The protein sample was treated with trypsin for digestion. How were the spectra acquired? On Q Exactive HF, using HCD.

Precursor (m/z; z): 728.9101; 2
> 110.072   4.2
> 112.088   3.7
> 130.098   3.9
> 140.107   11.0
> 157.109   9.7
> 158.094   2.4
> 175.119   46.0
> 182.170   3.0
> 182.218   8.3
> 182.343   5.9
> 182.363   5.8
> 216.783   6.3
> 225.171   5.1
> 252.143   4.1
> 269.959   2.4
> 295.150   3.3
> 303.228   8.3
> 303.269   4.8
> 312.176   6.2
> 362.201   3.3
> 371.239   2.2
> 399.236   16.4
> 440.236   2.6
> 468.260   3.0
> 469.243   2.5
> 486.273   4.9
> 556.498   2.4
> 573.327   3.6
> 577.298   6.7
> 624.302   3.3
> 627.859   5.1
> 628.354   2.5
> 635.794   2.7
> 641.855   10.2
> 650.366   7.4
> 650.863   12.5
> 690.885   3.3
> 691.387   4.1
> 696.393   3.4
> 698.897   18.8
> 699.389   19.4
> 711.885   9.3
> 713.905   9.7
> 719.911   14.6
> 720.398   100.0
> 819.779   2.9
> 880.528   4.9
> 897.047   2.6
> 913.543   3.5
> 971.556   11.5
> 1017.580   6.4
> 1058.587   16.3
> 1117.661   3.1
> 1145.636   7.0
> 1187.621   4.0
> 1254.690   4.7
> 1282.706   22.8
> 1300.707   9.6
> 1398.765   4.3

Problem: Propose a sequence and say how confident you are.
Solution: {"RIESPLK(prop)HQHR": "90%"}

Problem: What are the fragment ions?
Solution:
m/z 110.07: H immonium
m/z 112.09: R-NH3 immonium
m/z 157.11: y1-H2O+
m/z 158.09: y1-NH3+
m/z 175.12: y1+
m/z 295.15: y2-NH3+
m/z 312.18: y2+
m/z 371.24: a3+
m/z 399.24: b3+
m/z 440.24: y3+
m/z 468.26: b4-H2O+
m/z 469.24: b4-NH3+
m/z 486.27: b4+
m/z 573.33: b9++
m/z 577.30: y4+
m/z 641.86: b10++
m/z 650.86: y10++
m/z 696.39: b6+
m/z 719.91: parent-H2O++
m/z 720.40: parent-NH3++
m/z 880.53: b7+
m/z 971.56: y7+
m/z 1017.58: b8+
m/z 1058.59: y8+
m/z 1145.64: b9+
m/z 1187.62: y9+
m/z 1282.71: b10+
m/z 1300.71: y10+